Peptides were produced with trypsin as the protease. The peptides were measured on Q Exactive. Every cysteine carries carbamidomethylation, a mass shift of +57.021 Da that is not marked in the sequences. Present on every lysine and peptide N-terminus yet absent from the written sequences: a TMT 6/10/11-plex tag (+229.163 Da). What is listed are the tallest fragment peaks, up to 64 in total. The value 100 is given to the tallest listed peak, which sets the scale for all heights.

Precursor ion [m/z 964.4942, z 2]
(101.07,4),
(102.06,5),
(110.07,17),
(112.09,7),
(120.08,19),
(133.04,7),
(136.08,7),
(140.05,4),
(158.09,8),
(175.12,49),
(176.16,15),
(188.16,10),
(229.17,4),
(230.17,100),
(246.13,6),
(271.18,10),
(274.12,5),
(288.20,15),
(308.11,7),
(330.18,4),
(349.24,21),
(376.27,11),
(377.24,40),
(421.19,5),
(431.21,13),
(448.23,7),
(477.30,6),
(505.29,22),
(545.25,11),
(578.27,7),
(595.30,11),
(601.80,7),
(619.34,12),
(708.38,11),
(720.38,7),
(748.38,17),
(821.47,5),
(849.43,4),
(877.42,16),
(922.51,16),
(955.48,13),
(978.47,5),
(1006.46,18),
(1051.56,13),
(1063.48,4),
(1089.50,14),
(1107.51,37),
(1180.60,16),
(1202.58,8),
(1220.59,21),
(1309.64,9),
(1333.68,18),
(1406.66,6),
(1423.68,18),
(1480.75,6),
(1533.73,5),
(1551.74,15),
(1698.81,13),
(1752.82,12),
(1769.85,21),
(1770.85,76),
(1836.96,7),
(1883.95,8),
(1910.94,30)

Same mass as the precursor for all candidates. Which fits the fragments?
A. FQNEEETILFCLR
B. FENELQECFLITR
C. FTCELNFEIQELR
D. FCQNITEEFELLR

(A)

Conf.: very strong
Peak annotations: 175.12 (y1); 288.20 (y2); 448.23 (y3); 595.30 (y4); 708.38 (y5); 821.47 (y6); 922.51 (y7); 1051.56 (y8); 1180.60 (y9); 1309.64 (y10); 1423.68 (y11); 1551.74 (y12); 377.24 (b1); 505.29 (b2); 619.34 (b3); 748.38 (b4); 877.42 (b5); 1006.46 (b6); 1107.51 (b7); 1220.59 (b8); 1333.68 (b9); 1480.75 (b10); 158.09 (y1-17); 271.18 (y2-17); 431.21 (y3-17); 578.27 (y4-17); 1406.66 (y11-17); 1533.73 (y12-18); 1089.50 (b7-18); 1202.58 (b8-18); 349.24 (a1); 477.30 (a2); 720.38 (a4); 849.43 (a5); 978.47 (a6); 955.48 (precursor-18^2); 246.13 (CL-28 internal); 274.12 (CL internal); 308.11 (FC internal); 421.19 (LFC internal); 101.07 (Imm-Q); 102.06 (Imm-E); 112.09 (Imm-R-17); 120.08 (Imm-F); 133.04 (Imm-C(cam)); 230.17 (whole tag)